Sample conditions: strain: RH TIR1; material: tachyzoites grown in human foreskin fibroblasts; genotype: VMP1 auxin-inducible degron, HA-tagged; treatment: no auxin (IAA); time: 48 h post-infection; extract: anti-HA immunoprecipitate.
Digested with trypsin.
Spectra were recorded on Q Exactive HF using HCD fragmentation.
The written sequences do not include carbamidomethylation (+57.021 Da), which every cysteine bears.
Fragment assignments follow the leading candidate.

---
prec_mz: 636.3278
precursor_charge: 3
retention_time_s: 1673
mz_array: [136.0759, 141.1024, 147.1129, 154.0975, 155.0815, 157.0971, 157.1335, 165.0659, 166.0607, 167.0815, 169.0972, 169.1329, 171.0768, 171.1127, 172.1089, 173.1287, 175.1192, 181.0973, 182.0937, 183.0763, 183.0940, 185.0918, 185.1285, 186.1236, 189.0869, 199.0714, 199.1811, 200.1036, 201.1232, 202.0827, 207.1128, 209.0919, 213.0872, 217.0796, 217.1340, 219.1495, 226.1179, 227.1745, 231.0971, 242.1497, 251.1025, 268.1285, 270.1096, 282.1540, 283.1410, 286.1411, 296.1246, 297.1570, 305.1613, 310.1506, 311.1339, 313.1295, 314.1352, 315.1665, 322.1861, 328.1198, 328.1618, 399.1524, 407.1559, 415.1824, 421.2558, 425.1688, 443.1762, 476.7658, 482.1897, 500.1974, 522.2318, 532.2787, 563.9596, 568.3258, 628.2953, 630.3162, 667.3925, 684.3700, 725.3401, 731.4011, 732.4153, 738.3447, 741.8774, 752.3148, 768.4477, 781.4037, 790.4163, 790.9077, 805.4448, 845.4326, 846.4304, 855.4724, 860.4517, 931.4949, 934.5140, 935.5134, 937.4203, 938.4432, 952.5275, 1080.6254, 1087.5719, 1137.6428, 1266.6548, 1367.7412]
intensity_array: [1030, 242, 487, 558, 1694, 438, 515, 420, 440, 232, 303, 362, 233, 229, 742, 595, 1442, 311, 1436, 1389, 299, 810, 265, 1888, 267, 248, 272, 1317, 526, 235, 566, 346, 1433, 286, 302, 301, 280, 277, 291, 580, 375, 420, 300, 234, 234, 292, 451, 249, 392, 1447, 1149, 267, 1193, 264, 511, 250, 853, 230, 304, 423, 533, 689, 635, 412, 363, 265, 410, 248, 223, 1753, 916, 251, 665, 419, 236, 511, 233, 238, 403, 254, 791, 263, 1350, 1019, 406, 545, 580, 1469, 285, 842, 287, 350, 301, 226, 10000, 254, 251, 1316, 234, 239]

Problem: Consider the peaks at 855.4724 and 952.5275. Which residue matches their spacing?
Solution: The interval measures 97.0551 and matches proline (P), residue mass 97.0528.

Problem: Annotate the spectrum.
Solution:
175.1192  y1
322.1861  y2
421.2558  y3
568.3258  y4
667.3925  y5
768.4477  y6
855.4724  y7
952.5275  y8
476.7658  y8^2
1080.6254  y9
1137.6428  y10
1367.7412  y12
684.3700  y12^2
741.8774  y13^2
790.4163  y14^2
200.1036  b2
328.1618  b3
305.1613  y2-17
934.5140  y8-18
781.4037  y14-18^2
845.4326  y15-18^2
182.0937  b2-18
183.0763  b2-17
310.1506  b3-18
311.1339  b3-17
522.2318  b5-18
752.3148  b7-18
172.1089  a2
630.3162  precursor-18^3
157.0971  internal PS-28
167.0815  internal PS-18
171.0768  internal ST-18
173.1287  internal TV-28
185.0918  internal PS
186.1236  internal GK
189.0869  internal ST
201.1232  internal TV
213.0872  internal PD
226.1179  internal QP
231.0971  internal TE
268.1285  internal PST-18
286.1411  internal PST
296.1246  internal PDT-18
297.1570  internal AQP
314.1352  internal PDT
315.1665  internal EGK
443.1762  internal PDTE
500.1974  internal PDTEG
532.2787  internal PSTVF
628.2953  internal PDTEGK

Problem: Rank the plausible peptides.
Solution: QAQPDTEGKPSTVFVFR
Confidence in the match: 0.99
Alternative assignments: -

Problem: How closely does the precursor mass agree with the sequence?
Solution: That is an error of +1.6 ppm, since the calculated m/z is 636.3268.

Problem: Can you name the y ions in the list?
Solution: y1, y2, y3, y4, y5, y6, y7, y8, y9, y10, y12, y13 and y14.

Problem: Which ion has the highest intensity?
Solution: Assignment for m/z 952.5275: y8, i.e. the last 8 residues (PSTVFVFR), charge 1+.